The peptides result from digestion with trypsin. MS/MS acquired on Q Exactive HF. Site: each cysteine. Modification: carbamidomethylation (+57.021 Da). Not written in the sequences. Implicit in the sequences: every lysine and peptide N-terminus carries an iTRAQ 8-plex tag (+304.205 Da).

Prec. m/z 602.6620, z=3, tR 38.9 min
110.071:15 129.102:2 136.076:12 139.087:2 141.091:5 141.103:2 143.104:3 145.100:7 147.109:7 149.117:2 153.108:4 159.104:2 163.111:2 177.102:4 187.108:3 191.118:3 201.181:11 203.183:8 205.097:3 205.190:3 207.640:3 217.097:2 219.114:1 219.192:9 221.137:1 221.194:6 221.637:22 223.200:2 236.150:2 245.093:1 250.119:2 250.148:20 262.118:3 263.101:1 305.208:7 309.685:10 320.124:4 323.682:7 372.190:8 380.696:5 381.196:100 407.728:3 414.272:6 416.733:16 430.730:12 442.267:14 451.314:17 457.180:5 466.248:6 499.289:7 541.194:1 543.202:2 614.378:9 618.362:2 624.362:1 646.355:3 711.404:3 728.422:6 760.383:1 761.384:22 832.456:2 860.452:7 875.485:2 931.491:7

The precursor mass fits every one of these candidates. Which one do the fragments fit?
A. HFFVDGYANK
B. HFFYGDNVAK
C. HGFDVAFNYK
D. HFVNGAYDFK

C, that is, HGFDVAFNYK. b and y ions matched to peaks: 3 for A, 3 for B, 16 for C and 3 for D.

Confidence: firm, 99%
Peak identities: [(451.31, "y1"), (614.38, "y2"), (728.42, "y3"), (875.49, "y4"), (442.27, "b1"), (221.64, "b1^2+"), (499.29, "b2"), (250.15, "b2^2+"), (646.36, "b3"), (323.68, "b3^2+"), (761.38, "b4"), (381.20, "b4^2+"), (860.45, "b5"), (430.73, "b5^2+"), (931.49, "b6"), (466.25, "b6^2+"), (372.19, "b4-H2O^2+"), (414.27, "a1"), (618.36, "a3"), (832.46, "a5"), (177.10, "internal GF-CO"), (191.12, "internal AF-CO"), (205.10, "internal GF"), (219.11, "internal AF"), (262.12, "internal FN"), (263.10, "internal FD"), (320.12, "internal GFD"), (110.07, "H immonium"), (136.08, "Y immonium"), (305.21, "tag ion")]